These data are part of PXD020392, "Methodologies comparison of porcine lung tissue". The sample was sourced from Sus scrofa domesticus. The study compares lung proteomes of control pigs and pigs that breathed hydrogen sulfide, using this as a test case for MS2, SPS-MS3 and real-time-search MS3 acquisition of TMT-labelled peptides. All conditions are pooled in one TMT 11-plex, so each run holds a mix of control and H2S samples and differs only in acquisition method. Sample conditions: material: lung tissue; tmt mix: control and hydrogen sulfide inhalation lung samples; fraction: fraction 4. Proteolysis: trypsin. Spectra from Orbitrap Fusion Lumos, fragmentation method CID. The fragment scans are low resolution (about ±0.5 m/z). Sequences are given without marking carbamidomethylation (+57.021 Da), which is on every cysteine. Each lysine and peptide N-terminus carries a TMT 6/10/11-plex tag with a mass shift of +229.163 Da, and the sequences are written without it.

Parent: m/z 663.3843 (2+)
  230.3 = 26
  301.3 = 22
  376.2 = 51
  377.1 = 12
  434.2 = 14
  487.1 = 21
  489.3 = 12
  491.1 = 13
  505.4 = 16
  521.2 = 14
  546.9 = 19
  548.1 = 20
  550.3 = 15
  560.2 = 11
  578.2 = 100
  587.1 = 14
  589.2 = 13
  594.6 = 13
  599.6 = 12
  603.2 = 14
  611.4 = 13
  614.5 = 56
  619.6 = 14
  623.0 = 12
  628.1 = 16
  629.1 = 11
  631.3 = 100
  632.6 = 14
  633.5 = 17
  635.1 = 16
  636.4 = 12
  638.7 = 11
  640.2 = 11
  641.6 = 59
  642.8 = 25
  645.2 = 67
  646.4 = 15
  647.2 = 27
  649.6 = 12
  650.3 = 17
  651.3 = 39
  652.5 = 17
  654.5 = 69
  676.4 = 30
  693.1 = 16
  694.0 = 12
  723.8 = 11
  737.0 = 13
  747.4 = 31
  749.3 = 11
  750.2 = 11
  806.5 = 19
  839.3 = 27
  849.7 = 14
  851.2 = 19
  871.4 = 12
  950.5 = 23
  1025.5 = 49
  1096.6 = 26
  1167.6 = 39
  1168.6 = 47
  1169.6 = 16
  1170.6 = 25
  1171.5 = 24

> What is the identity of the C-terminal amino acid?
Lysine [K].

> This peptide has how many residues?
The peptide is 7 residues long.

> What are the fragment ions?
| m/z | ion |
|---|---|
| 376.2 | y1 +K |
| 589.2 | y3 +NV |
| 676.4 | y4 +S |
| 839.3 | y5 +Y |
| 1025.5 | y6 +W |
| 301.3 | b1 +A |
| 487.1 | b2 +W |
| 650.3 | b3 +Y |
| 851.2 | b5 +SN |
| 950.5 | b6 +V |
| 654.5 | p-H2O²⁺ |
| 377.1 | y1 isotope |

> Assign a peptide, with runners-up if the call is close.
AWYSNVK (98%)

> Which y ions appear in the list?
y1, y3, y4, y5 and y6.